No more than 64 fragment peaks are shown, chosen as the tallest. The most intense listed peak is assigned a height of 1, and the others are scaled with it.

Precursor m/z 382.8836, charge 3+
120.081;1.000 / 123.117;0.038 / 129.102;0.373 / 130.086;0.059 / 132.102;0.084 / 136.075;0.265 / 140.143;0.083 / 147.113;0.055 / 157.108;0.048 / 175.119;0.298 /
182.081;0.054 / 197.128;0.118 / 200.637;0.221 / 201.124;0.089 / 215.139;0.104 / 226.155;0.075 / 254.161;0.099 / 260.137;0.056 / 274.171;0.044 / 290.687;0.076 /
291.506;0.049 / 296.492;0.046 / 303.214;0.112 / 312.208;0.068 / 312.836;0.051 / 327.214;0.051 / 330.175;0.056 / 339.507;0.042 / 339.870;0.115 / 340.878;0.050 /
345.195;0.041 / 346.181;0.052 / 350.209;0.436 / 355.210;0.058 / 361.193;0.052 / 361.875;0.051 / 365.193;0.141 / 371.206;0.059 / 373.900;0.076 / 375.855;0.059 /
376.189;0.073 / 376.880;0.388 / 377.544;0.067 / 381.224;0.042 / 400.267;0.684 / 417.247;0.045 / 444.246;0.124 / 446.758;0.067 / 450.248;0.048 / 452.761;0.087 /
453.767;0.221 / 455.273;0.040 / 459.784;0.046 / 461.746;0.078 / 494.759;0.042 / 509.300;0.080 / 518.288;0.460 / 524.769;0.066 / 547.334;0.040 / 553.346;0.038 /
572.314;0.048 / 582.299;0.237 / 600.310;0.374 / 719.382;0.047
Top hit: EIRSNFPKR [secure]
Theoretical neutral mass: 1145.6305 Da; From protein: Protein THEMIS (THEMIS, Q8N1K5); Location: 322-330; Residues whose order the peaks leave open: R3-N5
Ions assigned: 120.08 F immonium, 157.11 y(1)-H2O, 175.12 y(1), 200.64 y(3)++, 215.14 a(2), 226.16 int. PK, 274.17 y(4)++, 303.21 y(2), 339.87 y(8)+++, 376.88 precursor-H2O+++, 381.22 b(3)-H2O, 400.27 y(3), 444.25 y(7)-NH3++, 452.76 y(7)++, 509.30 y(8)++, 547.33 y(4), 572.31 a(5), 582.30 b(5)-H2O, 600.31 b(5)

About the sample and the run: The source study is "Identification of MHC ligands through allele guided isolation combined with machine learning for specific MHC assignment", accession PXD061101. Sample organism: Homo sapiens. Sample conditions: strain: LP-1; material: cell line MHC class I immunopeptides; extract: 20% acetonitrile C18 elution. Enzyme: none (no digestion step). Instrument: Q Exactive; fragmentation: HCD.